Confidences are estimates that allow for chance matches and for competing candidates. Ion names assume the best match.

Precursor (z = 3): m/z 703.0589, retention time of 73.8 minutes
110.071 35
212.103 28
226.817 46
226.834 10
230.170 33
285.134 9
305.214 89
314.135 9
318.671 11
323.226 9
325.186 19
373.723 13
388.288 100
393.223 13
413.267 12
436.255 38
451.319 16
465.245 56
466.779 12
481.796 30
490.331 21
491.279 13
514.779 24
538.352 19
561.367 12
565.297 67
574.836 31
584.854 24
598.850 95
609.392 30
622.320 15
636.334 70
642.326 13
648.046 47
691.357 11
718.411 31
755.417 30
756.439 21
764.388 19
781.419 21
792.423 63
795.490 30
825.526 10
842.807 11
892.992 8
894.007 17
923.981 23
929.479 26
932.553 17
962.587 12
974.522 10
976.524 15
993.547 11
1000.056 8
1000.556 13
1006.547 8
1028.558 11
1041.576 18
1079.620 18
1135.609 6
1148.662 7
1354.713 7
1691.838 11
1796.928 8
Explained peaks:
110.071: H immonium
305.214: whole tag
451.319: y1
465.245: b6^2
466.779: y6^2
491.279: b2
514.779: b7^2
538.352: y2
609.392: y3
622.320: b3
691.357: b10-H2O^2
792.423: b5
795.490: y5
929.479: b6
932.553: y6
1000.556: a7
1028.558: b7
1079.620: y7
Top candidate: (+304.21)-ADMVAHVFHSVASK(+304.21)
Reliability: 0.99
Modifications: a TMTpro tag on the N-terminus and a TMTpro tag on K14
Theoretical neutral mass: 2106.1541 Da
Precursor error: +0.4 ppm
Share of listed intensity explained: 32%
Cleavages seen: 10 of 13
Precursor neutral mass: 2106.155 Da
Stretches of unproven order: A1-D2, V4-A5, S10-V11

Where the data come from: For digestion, trypsin was used. Acquisition was done on Orbitrap Fusion Lumos.